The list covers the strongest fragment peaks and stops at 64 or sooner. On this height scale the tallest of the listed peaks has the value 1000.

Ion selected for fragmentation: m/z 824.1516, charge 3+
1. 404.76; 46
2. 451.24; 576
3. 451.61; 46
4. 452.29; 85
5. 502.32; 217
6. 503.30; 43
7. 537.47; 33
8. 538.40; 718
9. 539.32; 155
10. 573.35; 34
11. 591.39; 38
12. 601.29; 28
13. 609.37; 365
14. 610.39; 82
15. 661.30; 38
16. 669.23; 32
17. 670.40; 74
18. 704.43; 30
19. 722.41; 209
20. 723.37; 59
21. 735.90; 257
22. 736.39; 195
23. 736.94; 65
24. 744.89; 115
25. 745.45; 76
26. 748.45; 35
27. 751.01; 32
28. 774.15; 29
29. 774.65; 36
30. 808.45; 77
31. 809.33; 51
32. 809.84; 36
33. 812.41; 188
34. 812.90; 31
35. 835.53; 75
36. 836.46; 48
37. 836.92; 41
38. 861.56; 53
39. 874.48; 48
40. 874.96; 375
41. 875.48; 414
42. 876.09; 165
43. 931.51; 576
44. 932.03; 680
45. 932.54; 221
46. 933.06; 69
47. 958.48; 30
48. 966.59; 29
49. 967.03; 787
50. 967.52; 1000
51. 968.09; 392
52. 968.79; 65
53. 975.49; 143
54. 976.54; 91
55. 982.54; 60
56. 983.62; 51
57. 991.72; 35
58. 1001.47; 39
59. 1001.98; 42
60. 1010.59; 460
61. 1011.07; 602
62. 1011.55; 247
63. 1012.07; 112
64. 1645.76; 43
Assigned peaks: y1 = 451.24, y2 = 538.40, y2 isotope = 539.32, y3-H2O = 591.39, b8++ = 601.29, y3 = 609.37, y3 isotope = 610.39, y4-H2O = 704.43, y4 = 722.41, y4 isotope = 723.37, b11-H2O++ = 735.90, b11++ = 744.89, y5 = 835.53, y5 isotope = 836.46, b5 = 861.56, b13++ = 875.48, b14++ = 932.03, b15++ = 967.52, b6 = 975.49, y6 = 982.54, b16-H2O++ = 1001.47, b16++ = 1011.07
Shortlist:
1) [+304.2071]-TLTQLNPESSLFIIASK[+304.2071] 99%
Modified residues: a TMTpro tag on the N-terminus and a TMTpro tag on K17 | Elemental formula: C100[13C]14H190N22[15N]4O33 | Calculated mass: 2469.4340 Da | Precursor mass error: -0.4 ppm | Explained intensity: 52% | Cleavages seen: 9 of 16 | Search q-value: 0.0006 | Residues the ladder does not order: T1-L5, P7-E8, S9-L11

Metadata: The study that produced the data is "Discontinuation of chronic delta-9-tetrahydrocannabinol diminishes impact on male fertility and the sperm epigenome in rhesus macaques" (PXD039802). The analysed material came from Macaca mulatta. Recorded for this sample: run type: fraction series; material: seminal fluid; mixed conditions: pre-THC, moderate THC, heavy THC and post-discontinuation samples plus pooled reference. Proteins were subjected to digestion with trypsin. Data were collected on Orbitrap Fusion. MS2 resolution: low (0.5 m/z tolerance).